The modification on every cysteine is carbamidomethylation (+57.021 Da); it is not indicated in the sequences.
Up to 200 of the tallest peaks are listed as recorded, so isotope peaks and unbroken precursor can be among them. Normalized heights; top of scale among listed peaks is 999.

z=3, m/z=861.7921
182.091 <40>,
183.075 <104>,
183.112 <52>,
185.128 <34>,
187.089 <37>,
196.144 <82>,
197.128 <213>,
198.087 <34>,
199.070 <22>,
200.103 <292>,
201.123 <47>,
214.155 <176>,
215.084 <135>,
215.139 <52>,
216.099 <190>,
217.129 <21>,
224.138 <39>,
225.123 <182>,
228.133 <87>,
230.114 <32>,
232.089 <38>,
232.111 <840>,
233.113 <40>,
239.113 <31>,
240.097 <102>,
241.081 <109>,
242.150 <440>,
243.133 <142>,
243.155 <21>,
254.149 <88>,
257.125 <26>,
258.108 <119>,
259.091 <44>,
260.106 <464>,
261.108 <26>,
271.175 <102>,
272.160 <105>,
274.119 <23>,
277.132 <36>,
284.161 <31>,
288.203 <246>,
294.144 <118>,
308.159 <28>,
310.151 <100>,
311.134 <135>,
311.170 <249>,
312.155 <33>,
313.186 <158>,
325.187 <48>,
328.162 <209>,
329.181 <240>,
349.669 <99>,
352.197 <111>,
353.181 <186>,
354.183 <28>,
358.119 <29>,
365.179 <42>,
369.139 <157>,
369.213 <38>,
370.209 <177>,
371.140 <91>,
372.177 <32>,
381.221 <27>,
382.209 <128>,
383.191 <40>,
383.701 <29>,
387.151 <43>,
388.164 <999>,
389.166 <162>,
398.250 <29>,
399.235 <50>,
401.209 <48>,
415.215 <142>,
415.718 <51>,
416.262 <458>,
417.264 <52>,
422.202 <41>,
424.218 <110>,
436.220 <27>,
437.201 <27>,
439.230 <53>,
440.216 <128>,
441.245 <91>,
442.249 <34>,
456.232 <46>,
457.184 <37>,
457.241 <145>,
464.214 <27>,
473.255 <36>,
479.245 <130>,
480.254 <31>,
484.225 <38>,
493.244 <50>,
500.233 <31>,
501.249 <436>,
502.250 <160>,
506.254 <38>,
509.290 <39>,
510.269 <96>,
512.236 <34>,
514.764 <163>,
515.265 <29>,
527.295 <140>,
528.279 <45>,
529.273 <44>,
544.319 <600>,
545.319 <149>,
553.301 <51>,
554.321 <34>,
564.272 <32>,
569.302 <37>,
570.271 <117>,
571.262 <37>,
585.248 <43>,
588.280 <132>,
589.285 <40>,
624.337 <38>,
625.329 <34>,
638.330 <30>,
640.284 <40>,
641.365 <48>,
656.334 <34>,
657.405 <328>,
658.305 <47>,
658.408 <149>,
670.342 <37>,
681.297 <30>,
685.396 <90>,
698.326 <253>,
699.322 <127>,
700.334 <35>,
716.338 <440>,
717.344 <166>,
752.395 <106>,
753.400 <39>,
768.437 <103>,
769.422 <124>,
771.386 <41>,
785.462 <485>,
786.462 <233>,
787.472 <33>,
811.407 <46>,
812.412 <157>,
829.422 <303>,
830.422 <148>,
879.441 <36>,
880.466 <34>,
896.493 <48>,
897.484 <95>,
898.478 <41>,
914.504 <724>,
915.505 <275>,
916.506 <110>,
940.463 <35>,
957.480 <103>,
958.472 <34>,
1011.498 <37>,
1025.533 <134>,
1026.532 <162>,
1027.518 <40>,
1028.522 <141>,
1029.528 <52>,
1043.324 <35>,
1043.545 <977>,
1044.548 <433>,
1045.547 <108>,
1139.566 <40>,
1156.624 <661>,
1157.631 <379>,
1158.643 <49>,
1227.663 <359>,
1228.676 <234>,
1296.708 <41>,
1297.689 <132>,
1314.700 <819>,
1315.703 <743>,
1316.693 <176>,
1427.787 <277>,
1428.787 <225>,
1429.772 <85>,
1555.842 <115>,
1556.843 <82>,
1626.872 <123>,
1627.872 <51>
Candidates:
1) CVQLSQIQAQISALEEQLQQIR | confident
PTMs: only the fixed ones
Formula: C109H187N33O37S
Cleavages seen: 19 of 21
From protein: Keratin, type I cytoskeletal 10 (KRT10, P13645)
Protein positions: 401-422
Organism: Homo sapiens
Observed mass: 2582.354 Da
Specificity: one end was not made by the enzyme
Assigned peaks:
  288.203 y2
  416.262 y3
  544.319 y4
  657.405 y5
  785.462 y6
  914.504 y7
  1043.545 y8
  1156.624 y9
  1227.663 y10
  1314.700 y11
  1427.787 y12
  1555.842 y13
  1626.872 y14
  260.106 b2
  388.164 b3
  501.249 b4
  588.280 b5
  716.338 b6
  829.422 b7
  957.480 b8
  1028.522 b9
  271.175 y2-17
  398.250 y3-18
  399.235 y3-17
  527.295 y4-17
  768.437 y6-17
  896.493 y7-18
  897.484 y7-17
  1025.533 y8-18
  769.422 y13-18(2+)
  371.140 b3-17
  484.225 b4-17
  570.271 b5-18
  698.326 b6-18
  811.407 b7-18
  940.463 b8-17
  1011.498 b9-17
  232.111 a2
  473.255 a4
  183.112 internal-LS-18
  185.128 internal-AL
  198.087 internal-SQ-18
  200.103 internal-QA
  201.123 internal-LS
  214.155 internal-QL-28
  215.139 internal-LE-28
  216.099 internal-SQ
  225.123 internal-LE-18
  228.133 internal-VQ
  230.114 internal-EQ-28
  240.097 internal-EQ-18
  241.081 internal-EE-18
  242.150 internal-QL
  243.133 internal-LE
  254.149 internal-ISA-18
  257.125 internal-QQ
  258.108 internal-EQ
  259.091 internal-EE
  272.160 internal-ISA
  311.170 internal-QLS-18
  313.186 internal-IQA
  328.162 internal-QAQ
  329.181 internal-QLS
  369.139 internal-EEQ-18
  370.209 internal-QIQ
  372.177 internal-LEE
  387.151 internal-EEQ
  441.245 internal-QIQA
  457.241 internal-QLSQ
  500.233 internal-LEEQ
  233.113 a2 13C
  243.155 internal-QL 13C
  261.108 b2 13C
  389.166 b3 13C
  417.264 y3 13C
  442.249 internal-QIQA 13C
  502.250 b4 13C
  545.319 y4 13C
  589.285 b5 13C
  658.408 y5 13C
  717.344 b6 13C
  786.462 y6 13C
  787.472 y6 13C2
  830.422 b7 13C
  915.505 y7 13C
  916.506 y7 13C2
  1026.532 y8-18 13C
  1029.528 b9 13C
  1044.548 y8 13C
  1045.547 y8 13C2
  1157.631 y9 13C
  1158.643 y9 13C2
  1228.676 y10 13C
  1315.703 y11 13C
  1428.787 y12 13C
  1556.843 y13 13C
  1627.872 y14 13C

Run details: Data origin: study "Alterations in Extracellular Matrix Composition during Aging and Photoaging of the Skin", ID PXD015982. Biological source: Homo sapiens. Recorded for this sample: material: skin, hip. The enzyme used for digestion was trypsin. Data were collected on LTQ Orbitrap Velos.